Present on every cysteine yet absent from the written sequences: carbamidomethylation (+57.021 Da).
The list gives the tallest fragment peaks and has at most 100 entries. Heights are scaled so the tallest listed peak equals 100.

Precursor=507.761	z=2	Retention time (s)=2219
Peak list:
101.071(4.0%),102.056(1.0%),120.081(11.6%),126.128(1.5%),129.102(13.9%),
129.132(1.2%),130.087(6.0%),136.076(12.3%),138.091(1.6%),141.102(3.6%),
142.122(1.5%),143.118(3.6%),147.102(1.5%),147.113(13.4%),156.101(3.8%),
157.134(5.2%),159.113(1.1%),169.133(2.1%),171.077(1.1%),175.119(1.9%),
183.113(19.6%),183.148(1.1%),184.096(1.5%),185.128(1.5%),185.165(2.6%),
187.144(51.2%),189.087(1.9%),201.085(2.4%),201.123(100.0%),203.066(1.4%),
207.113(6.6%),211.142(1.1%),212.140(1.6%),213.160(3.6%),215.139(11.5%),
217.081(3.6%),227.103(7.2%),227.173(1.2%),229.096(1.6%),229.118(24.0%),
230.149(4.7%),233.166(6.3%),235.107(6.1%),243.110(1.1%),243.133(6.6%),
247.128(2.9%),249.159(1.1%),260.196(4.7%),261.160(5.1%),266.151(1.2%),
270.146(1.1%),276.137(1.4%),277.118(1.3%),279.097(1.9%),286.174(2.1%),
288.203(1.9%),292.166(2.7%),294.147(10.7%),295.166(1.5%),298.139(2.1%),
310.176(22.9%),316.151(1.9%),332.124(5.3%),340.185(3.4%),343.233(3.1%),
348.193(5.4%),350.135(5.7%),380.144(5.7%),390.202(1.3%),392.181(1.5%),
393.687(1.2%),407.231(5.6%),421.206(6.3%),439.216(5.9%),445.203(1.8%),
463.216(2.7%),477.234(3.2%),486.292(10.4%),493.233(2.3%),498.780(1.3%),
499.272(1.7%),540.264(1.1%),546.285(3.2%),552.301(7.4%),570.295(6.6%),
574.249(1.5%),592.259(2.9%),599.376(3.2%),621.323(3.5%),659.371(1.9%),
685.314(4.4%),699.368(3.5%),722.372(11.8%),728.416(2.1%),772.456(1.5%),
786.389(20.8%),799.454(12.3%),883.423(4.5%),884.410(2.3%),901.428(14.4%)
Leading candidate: LDSFLEYK, 99%
Elemental formula: C48H71N9O15; Matched intensity: 51%; Backbone bonds with an ion: 7 of 7; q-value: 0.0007
Ion assignments: 147.113 is y1, 310.176 is y2, 439.216 is y3, 552.301 is y4, 699.368 is y5, 901.428 is y7, 229.118 is b2, 316.151 is b3, 463.216 is b4, 129.102 is y1-18, 130.087 is y1-17, 292.166 is y2-18, 421.206 is y3-18, 883.423 is y7-18, 884.410 is y7-17, 298.139 is b3-18, 445.203 is b4-18, 201.123 is a2, 203.066 is internal DS, 207.113 is internal SF-28, 233.166 is internal FL-28, 235.107 is internal SF, 243.133 is internal LE, 261.160 is internal FL, 332.124 is internal DSF-18, 348.193 is internal SFL, 350.135 is internal DSF, 390.202 is internal FLE, 477.234 is internal SFLE, 102.056 is E immonium, 120.081 is F immonium, 136.076 is Y immonium
Probably mixed in: TLAELPELK [z=2] - 215.139 is b2, 260.196 is y2, 286.174 is b3, 486.292 is y4, 599.376 is y5, 728.416 is y6, 799.454 is y7

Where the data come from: Digestion protease: trypsin. These are HCD spectra acquired on Q Exactive HF.